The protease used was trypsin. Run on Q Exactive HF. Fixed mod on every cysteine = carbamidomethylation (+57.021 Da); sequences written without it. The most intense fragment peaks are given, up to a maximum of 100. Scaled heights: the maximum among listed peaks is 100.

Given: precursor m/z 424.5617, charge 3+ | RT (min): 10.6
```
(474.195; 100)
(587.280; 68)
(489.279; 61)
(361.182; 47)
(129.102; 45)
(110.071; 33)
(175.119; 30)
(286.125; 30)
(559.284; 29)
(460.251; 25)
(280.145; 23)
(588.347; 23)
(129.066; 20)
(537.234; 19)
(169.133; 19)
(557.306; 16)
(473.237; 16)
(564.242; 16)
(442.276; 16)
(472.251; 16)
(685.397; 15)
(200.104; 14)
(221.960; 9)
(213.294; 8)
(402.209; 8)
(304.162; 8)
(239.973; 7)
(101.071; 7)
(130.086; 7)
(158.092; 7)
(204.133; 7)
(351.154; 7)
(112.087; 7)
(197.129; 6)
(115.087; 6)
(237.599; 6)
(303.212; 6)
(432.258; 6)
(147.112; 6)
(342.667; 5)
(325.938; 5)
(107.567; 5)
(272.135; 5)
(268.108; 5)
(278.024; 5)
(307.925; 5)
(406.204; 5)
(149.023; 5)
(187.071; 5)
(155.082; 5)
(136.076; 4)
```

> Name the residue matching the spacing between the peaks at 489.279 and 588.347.
gap=99.068; residue=valine (V); residue mass=99.068

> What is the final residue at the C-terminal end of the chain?
Lysine, K.

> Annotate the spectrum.
- y1 +K, 147.112
- y2 +R, 303.212
- y3 +E, 432.258
- y4 +G, 489.279
- y5 +V, 588.347
- y6 +P, 685.397
- b4, 474.195
- b4^2, 237.599
- b5 +I, 587.280
- b6^2 +P, 342.667
- y1-18, 129.102
- y1-17, 130.086
- y4-17, 472.251
- a5, 559.284
- imm R-17, 112.087

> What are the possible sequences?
{"SDRDIPVGERK": 0.99}

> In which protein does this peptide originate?
CTP synthase (pyrG, N0B6W3, Hyphomicrobium denitrificans), residues 211 to 221.

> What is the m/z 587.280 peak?
The ion observed at m/z 587.280 is b5. It represents the first 5 residues (SDRDI), charge 1+.

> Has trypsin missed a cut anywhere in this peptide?
2, after R3 and R10.